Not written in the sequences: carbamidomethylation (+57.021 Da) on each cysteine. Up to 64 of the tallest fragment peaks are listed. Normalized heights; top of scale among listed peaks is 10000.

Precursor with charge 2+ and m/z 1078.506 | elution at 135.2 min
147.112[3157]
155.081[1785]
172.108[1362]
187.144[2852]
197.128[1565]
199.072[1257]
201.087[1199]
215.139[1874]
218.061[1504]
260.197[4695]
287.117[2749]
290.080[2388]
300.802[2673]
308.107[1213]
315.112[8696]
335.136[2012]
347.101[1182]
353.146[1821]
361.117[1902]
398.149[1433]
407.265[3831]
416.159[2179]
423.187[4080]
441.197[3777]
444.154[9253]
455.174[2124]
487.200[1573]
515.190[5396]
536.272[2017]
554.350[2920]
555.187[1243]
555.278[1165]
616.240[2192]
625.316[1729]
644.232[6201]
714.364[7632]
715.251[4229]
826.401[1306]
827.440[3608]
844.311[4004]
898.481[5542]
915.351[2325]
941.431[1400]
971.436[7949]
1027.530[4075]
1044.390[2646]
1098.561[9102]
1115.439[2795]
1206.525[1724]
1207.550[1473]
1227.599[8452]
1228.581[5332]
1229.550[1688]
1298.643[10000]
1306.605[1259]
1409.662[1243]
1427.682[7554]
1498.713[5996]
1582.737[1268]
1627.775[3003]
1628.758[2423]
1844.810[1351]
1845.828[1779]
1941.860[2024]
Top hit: LTPGCEAEAEAEAICFFIK - 99%
Chemical formula: C95H146N22O31S2 | Theoretical neutral mass: 2154.9966 Da | Intensity explained: 68% | Bonds covered: 15 of 18 | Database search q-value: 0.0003 | Source protein: Fatty acid synthase (Fasn, P12785) | Location: 2349-2367 | Protein's organism: Rattus norvegicus | Observed mass: 2154.997 Da
Matched peaks:
1298.643 → y(11)
444.154 → int PGCE
1098.561 → y(9)
315.112 → int PGC
1227.599 → y(10)
971.436 → y(17)²⁺
714.364 → y(5)
1427.682 → y(12)
644.232 → int PGCEAE
1498.713 → y(13)
898.481 → y(7)
515.190 → int PGCEA
260.197 → y(2)
1027.530 → y(8)
407.265 → y(3)
827.440 → y(6)
147.112 → y(1)
1627.775 → y(14)
187.144 → a(2)
290.080 → int CE
416.159 → int TPGC
455.174 → int CFF
1941.860 → y(17)
361.117 → int CEA
215.139 → b(2)
155.081 → int PG
1845.828 → y(16) iso1
197.128 → b(2)-H2O
218.061 → int GC
1844.810 → y(16)
1409.662 → y(12)-H2O
308.107 → int CF
201.087 → int EA
347.101 → int GCE

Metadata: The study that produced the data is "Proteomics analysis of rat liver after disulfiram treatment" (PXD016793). Organism of origin: Rattus norvegicus. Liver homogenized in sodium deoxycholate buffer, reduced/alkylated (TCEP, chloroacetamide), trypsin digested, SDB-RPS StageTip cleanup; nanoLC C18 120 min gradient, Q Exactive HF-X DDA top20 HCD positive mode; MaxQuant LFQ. Sample conditions: strain: Sprague-Dawley; material: liver; treatment: disulfiram; dose: 100 mg/kg body weight; medium: standard diet; time: 12 weeks. The proteins had been digested by trypsin. The data were collected using HCD fragmentation.